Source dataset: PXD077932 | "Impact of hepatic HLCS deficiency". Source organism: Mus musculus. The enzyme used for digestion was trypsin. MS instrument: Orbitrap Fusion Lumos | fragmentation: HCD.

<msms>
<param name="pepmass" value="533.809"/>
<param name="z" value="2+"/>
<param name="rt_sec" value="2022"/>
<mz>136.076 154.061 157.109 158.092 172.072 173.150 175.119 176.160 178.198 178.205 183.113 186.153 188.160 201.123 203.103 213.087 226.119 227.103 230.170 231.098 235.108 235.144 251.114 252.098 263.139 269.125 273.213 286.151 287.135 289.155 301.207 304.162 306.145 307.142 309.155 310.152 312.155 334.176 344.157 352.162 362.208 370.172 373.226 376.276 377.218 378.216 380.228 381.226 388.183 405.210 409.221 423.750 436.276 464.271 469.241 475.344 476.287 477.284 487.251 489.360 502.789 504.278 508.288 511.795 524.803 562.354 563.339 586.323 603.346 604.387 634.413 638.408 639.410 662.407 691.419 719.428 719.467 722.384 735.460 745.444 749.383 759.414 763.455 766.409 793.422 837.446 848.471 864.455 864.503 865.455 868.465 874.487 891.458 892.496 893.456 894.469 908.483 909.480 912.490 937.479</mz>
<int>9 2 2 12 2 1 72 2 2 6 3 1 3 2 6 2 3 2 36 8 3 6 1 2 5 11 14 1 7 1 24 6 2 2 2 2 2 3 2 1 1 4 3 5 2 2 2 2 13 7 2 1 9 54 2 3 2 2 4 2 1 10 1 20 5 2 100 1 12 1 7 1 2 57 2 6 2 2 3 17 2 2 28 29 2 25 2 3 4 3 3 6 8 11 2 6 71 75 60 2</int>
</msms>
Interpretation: (+229.16)-AYVVTER
Match confidence: 0.99
Mods: a TMT 6/10/11-plex tag on the N-terminus
Calculated mass: 1065.6021 Da
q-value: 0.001
Protein match: Sarcosine dehydrogenase, mitochondrial (Sardh, Q99LB7)
Residues: 295-301
Taxon: Mus musculus
Measured neutral mass: 1065.603 Da
Peptide ends: one end was not made by the enzyme
Stretches of unproven order: none
Peak identities: 136.076 is imm. Y | 157.109 is y1-H2O | 158.092 is y1-NH3 | 175.119 is y1 | 183.113 is internal VT-H2O | 201.123 is internal VT | 203.103 is internal TE-CO | 213.087 is internal TE-H2O | 230.170 is tag ion | 231.098 is internal TE | 235.144 is internal YV-CO | 263.139 is internal YV | 273.213 is a1 | 286.151 is y2-H2O | 287.135 is y2-NH3 | 301.207 is b1 | 304.162 is y2 | 362.208 is internal YVV | 388.183 is y3-NH3 | 405.210 is y3 | 436.276 is a2 | 464.271 is b2 | 487.251 is y4-NH3 | 504.278 is y4 | 524.803 is prec-H2O++ | 563.339 is b3 | 586.323 is y5-NH3 | 603.346 is y5 | 634.413 is a4 | 662.407 is b4 | 735.460 is a5 | 745.444 is b5-H2O | 749.383 is y6-NH3 | 763.455 is b5 | 766.409 is y6 | 864.503 is a6 | 874.487 is b6-H2O | 892.496 is b6